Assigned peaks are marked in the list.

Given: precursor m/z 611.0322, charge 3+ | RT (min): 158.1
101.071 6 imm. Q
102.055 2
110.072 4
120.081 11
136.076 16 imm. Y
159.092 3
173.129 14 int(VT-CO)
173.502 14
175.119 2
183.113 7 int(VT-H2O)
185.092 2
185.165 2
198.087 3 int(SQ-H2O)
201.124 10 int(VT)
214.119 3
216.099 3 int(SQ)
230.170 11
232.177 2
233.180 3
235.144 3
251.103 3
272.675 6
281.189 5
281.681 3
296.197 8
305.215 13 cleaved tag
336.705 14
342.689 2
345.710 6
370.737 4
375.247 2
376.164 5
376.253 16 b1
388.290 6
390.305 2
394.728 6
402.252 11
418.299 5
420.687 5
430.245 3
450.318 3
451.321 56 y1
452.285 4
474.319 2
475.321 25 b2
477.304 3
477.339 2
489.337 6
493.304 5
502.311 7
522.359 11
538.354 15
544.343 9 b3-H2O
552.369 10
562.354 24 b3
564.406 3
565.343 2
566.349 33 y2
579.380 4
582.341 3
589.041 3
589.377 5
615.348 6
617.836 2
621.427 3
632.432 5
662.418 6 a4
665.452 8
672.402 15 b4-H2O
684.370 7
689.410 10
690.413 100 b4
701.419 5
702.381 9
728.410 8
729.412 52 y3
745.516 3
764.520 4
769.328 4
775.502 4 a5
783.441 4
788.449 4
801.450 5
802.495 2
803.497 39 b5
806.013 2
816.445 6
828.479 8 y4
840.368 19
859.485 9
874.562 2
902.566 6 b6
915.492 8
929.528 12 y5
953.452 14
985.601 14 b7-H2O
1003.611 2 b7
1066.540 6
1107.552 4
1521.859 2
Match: [+304.2071]-AVSQIVTVYDK[+304.2071]
Probability correct: 99%
Lower-ranked matches: none found
Chemical formula: C71[13C]14H141N15[15N]4O24
Share of listed intensity explained: 55%
Cleavages seen: 10 of 10
Protein: E3 ubiquitin-protein ligase BRE1A (Rnf20, Q5DTM8)
Residues: 184-194
Observed mass: 1830.075 Da
Residues the ladder does not order: none
Likely interfering peptide: [+304.2071]-C[+57.0215]C[+57.0215]SGAIIVLTK[+304.2071], 3+, precursor 610.69. Ions: y2 552.37, y3 665.45, y4 764.52, b4 769.33, b5 840.37, b6 953.45, b7 1066.54

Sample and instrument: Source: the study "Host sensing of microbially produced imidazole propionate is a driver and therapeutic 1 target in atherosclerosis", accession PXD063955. This sample is of Mus musculus origin. For digestion, trypsin was used. Run on Orbitrap Fusion, fragmented with HCD.